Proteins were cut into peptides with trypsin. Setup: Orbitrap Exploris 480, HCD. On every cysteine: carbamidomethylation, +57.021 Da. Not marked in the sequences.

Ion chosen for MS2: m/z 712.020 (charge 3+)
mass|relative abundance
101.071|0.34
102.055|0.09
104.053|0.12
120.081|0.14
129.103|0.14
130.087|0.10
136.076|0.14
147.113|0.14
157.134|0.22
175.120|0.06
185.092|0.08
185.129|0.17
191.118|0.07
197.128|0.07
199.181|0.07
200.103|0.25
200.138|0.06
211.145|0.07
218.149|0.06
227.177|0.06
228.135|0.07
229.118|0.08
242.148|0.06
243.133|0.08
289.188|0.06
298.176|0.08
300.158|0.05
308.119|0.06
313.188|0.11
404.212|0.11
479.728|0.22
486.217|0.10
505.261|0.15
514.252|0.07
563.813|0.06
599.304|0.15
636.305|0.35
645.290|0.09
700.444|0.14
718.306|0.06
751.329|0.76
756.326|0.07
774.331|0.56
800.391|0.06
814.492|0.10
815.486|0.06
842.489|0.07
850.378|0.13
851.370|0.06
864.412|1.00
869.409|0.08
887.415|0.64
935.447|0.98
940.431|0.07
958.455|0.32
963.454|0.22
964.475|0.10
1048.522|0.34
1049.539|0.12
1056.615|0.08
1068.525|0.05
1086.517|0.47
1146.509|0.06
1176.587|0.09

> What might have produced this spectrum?
SPLSEMEIAQLALDMTDAAK - confident, 99%

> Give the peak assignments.
y8: 864.412
y9: 935.447
y7: 751.329
b8: 887.415
b7: 774.331
b10: 1086.517
y6: 636.305
y10: 1048.522
immonium Q: 101.071
b9: 958.455
internal AQ: 200.103
internal IA-CO: 157.134
internal IA: 185.129
y5: 505.261
y1: 147.113
y1-H2O: 129.103
immonium M: 104.053
y4: 404.212
internal IAQ: 313.188
y1-NH3: 130.087
y11: 1176.587
b6: 645.290
immonium E: 102.055
internal LD: 229.118
internal EI: 243.133
b8-H2O: 869.409
b3: 298.176
b2: 185.092
b9-H2O: 940.431
internal PL: 211.145
b5: 514.252
b7-H2O: 756.326
y2: 218.149
internal QL: 242.148
y3: 289.188
y2-H2O: 200.138

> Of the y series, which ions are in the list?
y1, y2, y3, y4, y5, y6, y7, y8, y9, y10 and y11.

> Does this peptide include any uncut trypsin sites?
No site was missed.

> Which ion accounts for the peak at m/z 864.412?
m/z 864.412 is due to y8, that is, the last 8 residues (LDMTDAAK), charge 1+.